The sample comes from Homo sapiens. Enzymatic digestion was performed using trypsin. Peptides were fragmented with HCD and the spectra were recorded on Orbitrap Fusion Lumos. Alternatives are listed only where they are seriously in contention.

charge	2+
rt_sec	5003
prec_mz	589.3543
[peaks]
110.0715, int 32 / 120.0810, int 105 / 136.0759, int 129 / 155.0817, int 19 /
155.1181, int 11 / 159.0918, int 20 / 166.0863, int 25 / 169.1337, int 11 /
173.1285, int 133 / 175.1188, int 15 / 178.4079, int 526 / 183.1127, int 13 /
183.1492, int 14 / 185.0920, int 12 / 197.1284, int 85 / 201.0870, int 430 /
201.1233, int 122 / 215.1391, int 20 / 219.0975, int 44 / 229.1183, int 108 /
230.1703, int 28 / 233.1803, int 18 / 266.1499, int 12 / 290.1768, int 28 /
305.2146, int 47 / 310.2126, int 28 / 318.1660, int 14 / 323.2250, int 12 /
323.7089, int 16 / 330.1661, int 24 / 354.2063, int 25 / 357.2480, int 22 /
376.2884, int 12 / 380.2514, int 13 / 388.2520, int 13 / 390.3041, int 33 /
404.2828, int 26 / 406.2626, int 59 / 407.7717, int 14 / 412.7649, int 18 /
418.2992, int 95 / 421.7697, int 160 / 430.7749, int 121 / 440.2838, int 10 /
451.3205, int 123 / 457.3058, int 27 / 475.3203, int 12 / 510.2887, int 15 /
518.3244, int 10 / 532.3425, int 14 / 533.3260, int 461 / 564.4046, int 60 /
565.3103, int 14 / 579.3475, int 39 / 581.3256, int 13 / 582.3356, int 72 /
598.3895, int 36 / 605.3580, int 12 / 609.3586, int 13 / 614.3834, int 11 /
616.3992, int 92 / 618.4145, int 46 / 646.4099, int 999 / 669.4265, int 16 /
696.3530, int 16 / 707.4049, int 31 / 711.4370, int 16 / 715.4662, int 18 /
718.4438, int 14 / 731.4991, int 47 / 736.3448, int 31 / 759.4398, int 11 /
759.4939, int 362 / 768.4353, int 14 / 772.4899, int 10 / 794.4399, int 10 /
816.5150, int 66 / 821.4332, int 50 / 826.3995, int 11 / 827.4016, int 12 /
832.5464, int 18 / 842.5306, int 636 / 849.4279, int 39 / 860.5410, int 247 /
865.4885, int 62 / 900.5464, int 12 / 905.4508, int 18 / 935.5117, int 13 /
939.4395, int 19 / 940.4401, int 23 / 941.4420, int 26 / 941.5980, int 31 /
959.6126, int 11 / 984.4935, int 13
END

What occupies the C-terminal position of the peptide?
Alanine, written A.

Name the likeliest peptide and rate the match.
(tmtpro)-LDLITVEA [almost certain, 99%]

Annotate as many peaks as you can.
173.1285 -> internal TV-28 | 183.1127 -> internal TV-18 | 197.1284 -> internal IT-18 | 201.0870 -> y2-18 | 201.1233 -> internal TV | 215.1391 -> internal IT | 219.0975 -> y2 | 229.1183 -> internal DL | 305.2146 -> tag ion | 318.1660 -> y3 | 330.1661 -> internal TVE | 390.3041 -> a1 | 418.2992 -> b1 | 533.3260 -> b2 | 618.4145 -> a3 | 646.4099 -> b3 | 731.4991 -> a4 | 759.4939 -> b4 | 832.5464 -> a5 | 842.5306 -> b5-18 | 860.5410 -> b5 | 941.5980 -> b6-18 | 959.6126 -> b6

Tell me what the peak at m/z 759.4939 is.
m/z 759.4939 represents b4, namely the first 4 residues (LDLI), charge 1+.

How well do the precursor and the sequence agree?
Calculated m/z: 589.3536; error: +1.2 ppm.

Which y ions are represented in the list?
y2 and y3.